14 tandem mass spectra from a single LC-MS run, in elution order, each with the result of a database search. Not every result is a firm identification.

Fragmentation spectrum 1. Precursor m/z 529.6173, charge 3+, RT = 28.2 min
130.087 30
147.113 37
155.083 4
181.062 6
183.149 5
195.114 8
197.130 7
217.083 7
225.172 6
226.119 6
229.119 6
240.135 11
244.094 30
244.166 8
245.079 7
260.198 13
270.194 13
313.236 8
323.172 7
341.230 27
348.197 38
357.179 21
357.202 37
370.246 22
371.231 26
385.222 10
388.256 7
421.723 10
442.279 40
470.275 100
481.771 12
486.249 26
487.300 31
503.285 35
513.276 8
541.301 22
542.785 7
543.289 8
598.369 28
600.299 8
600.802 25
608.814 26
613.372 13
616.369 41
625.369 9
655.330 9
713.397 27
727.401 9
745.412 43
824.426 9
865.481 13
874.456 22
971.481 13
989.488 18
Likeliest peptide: no reliable match

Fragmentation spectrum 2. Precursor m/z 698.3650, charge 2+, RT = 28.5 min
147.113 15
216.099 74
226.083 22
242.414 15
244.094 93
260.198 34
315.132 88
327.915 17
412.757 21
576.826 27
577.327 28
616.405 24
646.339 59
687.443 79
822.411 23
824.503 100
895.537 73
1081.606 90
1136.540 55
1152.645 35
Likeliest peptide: NEAGEAHASIK[Formyl]IK
Match probability: 80%
Next best: NEAGEAHAS[Formyl]IKIK, 5%
Localization is not certain.
Source protein: Myosin-binding protein C, slow-type (Mybpc1, A0A571BEN1)
What each peak is (best match):
147.113: y(1)
216.099: a(2)
226.083: b(2)-H2O
244.094: b(2)
260.198: y(2)
315.132: b(3)
412.757: y(7)^2
576.826: y(11)^2
577.327: y(11)^2 isotope
616.405: y(5)
687.443: y(6)
824.503: y(7)
895.537: y(8)
1081.606: y(10)
1136.540: b(11)
1152.645: y(11)

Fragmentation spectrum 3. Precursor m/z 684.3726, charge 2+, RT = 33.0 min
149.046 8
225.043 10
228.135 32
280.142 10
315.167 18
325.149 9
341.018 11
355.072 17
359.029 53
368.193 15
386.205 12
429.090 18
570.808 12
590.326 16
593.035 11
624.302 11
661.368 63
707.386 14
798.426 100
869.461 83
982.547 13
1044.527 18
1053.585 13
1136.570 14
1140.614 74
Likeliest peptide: AK[Formyl]SALAHALQSSR
Match probability: 70%
Next best: [Formyl]-AKSALAHALQSSR, 20%
Localization is not certain.
Source protein: Myosin-1 (Myh1, Q5SX40)
What each peak is (best match):
228.135: b(2)
280.142: int. AHA
315.167: b(3)
368.193: b(4)-H2O
386.205: b(4)
570.808: y(11)^2
590.326: y(5)
661.368: y(6)
707.386: b(7)
798.426: y(7)
869.461: y(8)
982.547: y(9)
1053.585: y(10)
1140.614: y(11)

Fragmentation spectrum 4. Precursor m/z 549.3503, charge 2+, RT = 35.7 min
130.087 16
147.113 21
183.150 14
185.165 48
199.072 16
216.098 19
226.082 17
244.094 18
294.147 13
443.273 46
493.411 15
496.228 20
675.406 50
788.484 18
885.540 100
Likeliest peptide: LVPLK[Carbamidomethyl]ETIK
Match probability: 40%
Next best: LVPLKE[Carbamidomethyl]TIK, 35%
Localization is not certain.
What each peak is (best match):
130.087: y(1)-NH3
147.113: y(1)
185.165: a(2)
443.273: y(7)^2
675.406: y(5)
788.484: y(6)
885.540: y(7)

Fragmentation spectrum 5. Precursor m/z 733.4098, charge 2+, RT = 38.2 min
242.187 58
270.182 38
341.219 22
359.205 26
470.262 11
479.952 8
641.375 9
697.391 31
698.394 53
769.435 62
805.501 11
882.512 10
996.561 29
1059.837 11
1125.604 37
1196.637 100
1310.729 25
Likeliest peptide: [Carbamidomethyl]-VLAENLAGPGKPSR
Match probability: 70%
What each peak is:
242.187: a(2)
270.182: b(2)
341.219: b(3)
359.205: y(3)
470.262: b(4)
641.375: y(6)
697.391: b(6)
698.394: y(7)
769.435: y(8)
882.512: y(9)
996.561: y(10)
1125.604: y(11)
1196.637: y(12)

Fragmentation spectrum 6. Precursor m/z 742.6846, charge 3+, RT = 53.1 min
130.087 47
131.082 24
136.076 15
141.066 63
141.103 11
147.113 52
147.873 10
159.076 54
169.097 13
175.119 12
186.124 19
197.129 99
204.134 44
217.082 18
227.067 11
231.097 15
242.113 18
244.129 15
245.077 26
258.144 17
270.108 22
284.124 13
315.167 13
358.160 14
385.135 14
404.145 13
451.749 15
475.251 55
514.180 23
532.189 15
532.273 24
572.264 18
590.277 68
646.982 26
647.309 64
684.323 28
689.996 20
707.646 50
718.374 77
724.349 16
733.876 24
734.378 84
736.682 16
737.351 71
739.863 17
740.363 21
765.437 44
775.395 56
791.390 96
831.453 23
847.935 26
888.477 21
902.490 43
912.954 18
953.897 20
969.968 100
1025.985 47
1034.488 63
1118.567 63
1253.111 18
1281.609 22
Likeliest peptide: GTEDELDK[Carbamidomethyl]YSEALKDAQEK
Match probability: 65%
Next best: GTEDELD[Carbamidomethyl]KYSEALKDAQEK, 5%
Localization is not certain.
What each peak is (best match):
130.087: y(1)-NH3
131.082: a(2)
136.076: imm Y
141.066: b(2)-H2O
147.113: y(1)
159.076: b(2)
217.082: int. SE
227.067: int. ED-H2O
231.097: int. TE
244.129: int. KD
245.077: int. ED
258.144: y(2)-H2O
270.108: b(3)-H2O
315.167: int. KDA
358.160: int. DEL
385.135: b(4)-H2O
451.749: y(8)^2
475.251: y(4)
514.180: b(5)-H2O
532.189: b(5)
572.264: y(5)-H2O
590.277: y(5)
646.982: y(16)^3
689.996: y(17)^3
718.374: y(6)
733.876: y(12)^2
736.682: parent-H2O^3
791.390: y(13)^2
831.453: y(7)
847.935: y(14)^2
902.490: y(8)
969.968: y(16)^2
1025.985: y(17)-NH3^2
1034.488: y(17)^2
1118.567: y(10)

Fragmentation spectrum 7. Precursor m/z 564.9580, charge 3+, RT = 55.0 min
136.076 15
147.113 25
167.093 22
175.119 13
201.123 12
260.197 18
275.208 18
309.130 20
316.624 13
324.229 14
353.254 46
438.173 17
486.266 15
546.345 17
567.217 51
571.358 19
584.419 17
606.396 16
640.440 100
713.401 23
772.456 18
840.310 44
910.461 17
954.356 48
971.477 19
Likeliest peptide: [Carbamidomethyl]-HNEETGDNVGPLIIK
Match probability: 60%
Next best: H[Carbamidomethyl]NEETGDNVGPLIIK, 10%
Localization is not certain.
What each peak is (best match):
147.113: y(1)
167.093: a(1)
260.197: y(2)
309.130: b(2)
324.229: int. PLI
438.173: b(3)
567.217: b(4)
640.440: y(6)
840.310: b(7)
954.356: b(8)

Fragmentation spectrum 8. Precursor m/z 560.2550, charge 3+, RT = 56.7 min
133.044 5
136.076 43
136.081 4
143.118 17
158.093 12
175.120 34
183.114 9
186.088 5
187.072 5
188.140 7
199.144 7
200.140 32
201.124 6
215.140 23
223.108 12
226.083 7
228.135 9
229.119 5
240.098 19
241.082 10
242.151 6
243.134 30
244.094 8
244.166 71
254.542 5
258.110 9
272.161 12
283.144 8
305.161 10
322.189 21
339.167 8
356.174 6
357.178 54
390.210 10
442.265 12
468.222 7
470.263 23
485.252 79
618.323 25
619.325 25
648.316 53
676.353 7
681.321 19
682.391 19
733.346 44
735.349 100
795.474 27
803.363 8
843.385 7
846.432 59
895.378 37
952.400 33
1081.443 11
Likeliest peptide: no peptide assigned

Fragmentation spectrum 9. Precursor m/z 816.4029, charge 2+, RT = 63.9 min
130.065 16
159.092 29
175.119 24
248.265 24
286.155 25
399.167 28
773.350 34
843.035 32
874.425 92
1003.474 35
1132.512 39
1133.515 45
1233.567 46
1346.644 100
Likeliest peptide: VWTIEEGELDK[Formyl]ER
Match probability: 35%
What each peak is:
159.092: imm W
175.119: y(1)
286.155: b(2)
874.425: y(7)
1003.474: y(8)
1132.512: y(9)
1133.515: y(9) isotope
1346.644: y(11)

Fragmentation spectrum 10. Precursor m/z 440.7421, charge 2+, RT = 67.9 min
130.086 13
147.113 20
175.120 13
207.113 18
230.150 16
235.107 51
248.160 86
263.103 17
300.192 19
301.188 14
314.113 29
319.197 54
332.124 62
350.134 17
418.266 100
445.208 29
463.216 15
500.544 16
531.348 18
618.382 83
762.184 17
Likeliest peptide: [Formyl]-SFSLVATK
Match probability: 90%
Modified residues: formylation on the N-terminus
Elemental formula: C40H65N9O13
Backbone bonds with an ion: 6 of 7
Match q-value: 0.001
Source protein: Tropomodulin-4 (Tmod4, Q9JLH8)
What each peak is:
130.086: y(1)-NH3
147.113: y(1)
230.150: y(2)-H2O
235.107: a(2)
248.160: y(2)
263.103: b(2)
300.192: int. SLV
301.188: y(3)-H2O
319.197: y(3)
332.124: b(3)-H2O
350.134: b(3)
418.266: y(4)
445.208: b(4)-H2O
463.216: b(4)
531.348: y(5)
618.382: y(6)

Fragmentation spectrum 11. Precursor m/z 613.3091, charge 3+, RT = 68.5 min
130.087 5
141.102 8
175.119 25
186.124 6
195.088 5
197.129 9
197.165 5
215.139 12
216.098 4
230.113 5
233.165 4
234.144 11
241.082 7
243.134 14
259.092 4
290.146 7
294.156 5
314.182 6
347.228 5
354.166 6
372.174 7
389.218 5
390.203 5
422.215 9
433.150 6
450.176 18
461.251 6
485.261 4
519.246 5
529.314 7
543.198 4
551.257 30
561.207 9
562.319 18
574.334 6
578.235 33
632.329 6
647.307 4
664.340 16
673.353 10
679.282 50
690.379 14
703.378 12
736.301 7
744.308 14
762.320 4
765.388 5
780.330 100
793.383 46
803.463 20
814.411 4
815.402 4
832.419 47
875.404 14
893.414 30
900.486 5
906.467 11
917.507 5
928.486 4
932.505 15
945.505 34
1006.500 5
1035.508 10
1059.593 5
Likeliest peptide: [Carbamidomethyl]-KQFLEELLTTQC[Carbamidomethyl]DR
Match probability: 80%
Next best: K[Carbamidomethyl]QFLEELLTTQC[Carbamidomethyl]DR, 10%
Localization is not certain.
What each peak is (best match):
175.119: y(1)
186.124: b(1)
197.129: int. LT-H2O
215.139: int. LT
230.113: int. TQ
241.082: int. EE-H2O
243.134: int. LE
259.092: int. EE
290.146: y(2)
314.182: b(2)
354.166: int. LEE-H2O
372.174: int. LEE
389.218: int. QFL
390.203: int. FLE
433.150: y(3)-NH3
450.176: y(3)
461.251: b(3)
485.261: int. LEEL
519.246: int. FLEE
561.207: y(4)-NH3
574.334: b(4)
578.235: y(4)
679.282: y(5)
703.378: b(5)
762.320: y(6)-H2O
780.330: y(6)
814.411: b(6)-H2O
832.419: b(6)
875.404: y(7)-H2O
893.414: y(7)
917.507: a(7)
928.486: b(7)-NH3
945.505: b(7)
1006.500: y(8)

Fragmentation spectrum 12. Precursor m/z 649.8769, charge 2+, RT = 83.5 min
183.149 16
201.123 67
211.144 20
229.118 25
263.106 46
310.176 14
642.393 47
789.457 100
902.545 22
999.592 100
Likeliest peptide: DIAPLFTK[Formyl]PLR
Match probability: 85%
Next best: DIAPLFT[Formyl]KPLR, 5%
Localization is not certain.
Modified residues: formylation on K8
Elemental formula: C61H99N15O16
Backbone bonds with an ion: 5 of 10
Source protein: Titin (Ttn, A2ASS6)
What each peak is (best match):
183.149: int. PL-CO
201.123: a(2)
211.144: int. PL
229.118: b(2)
642.393: y(5)
789.457: y(6)
902.545: y(7)
999.592: y(8)

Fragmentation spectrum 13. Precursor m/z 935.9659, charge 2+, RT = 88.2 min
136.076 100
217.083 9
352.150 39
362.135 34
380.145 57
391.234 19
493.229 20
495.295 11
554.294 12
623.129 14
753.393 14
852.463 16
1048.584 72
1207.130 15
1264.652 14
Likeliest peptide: [Formyl]-STYLNSEPVVAQYPFK
Match probability: 85%
Modified residues: formylation on the N-terminus
Elemental formula: C87H127N19O27
Backbone bonds with an ion: 9 of 15
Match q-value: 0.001
Source protein: Titin (Ttn, A2ASS6)
What each peak is:
136.076: imm Y
217.083: b(2)
352.150: a(3)
362.135: b(3)-H2O
380.145: b(3)
391.234: y(3)
493.229: b(4)
495.295: int. PVVAQ
554.294: y(4)
753.393: y(6)
852.463: y(7)
1048.584: y(9)
1264.652: y(11)

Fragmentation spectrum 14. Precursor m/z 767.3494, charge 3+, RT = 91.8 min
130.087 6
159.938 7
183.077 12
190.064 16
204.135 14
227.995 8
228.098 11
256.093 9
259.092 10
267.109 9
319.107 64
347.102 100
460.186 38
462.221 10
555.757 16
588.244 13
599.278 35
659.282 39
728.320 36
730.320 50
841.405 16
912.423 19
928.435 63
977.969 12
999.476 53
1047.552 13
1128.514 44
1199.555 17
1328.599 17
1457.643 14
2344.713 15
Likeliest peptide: [Carbamidomethyl]-C[Carbamidomethyl]ELQAALEEAEASLEHEEGK
Match probability: 35%
Next best: [Carbamidomethyl]-C[Carbamidomethyl]EIQAALEEAEASLEHEEGK, 35%
Mass alone cannot separate the I and L versions.
What each peak is (best match):
130.087: y(1)-NH3
190.064: a(1)
204.135: y(2)
259.092: int. EE
267.109: int. EH
319.107: a(2)
347.102: b(2)
460.186: b(3)
462.221: y(4)
555.757: y(10)-H2O^2
588.244: b(4)
599.278: y(5)
659.282: b(5)
728.320: y(6)
730.320: b(6)
841.405: y(7)
912.423: y(17)-NH3^2
928.435: y(8)
999.476: y(9)
1128.514: y(10)
1199.555: y(11)
1328.599: y(12)
1457.643: y(13)

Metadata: Species: Mus musculus. The study examines homozygous knock-in mice carrying the myofibrillar myopathy-associated filamin C p.W2711X truncation to uncover mechanisms of sarcomeric lesion formation. Type I and type II fibers were laser-microdissected from soleus muscle of homozygous and wild-type mice and compared by label-free spectral-counting proteomics. Conditions of this sample: material: soleus muscle fiber sarcoplasm, laser-microdissected; extract: tryptic digest. Protease: trypsin. Note that the instrument was Q Exactive.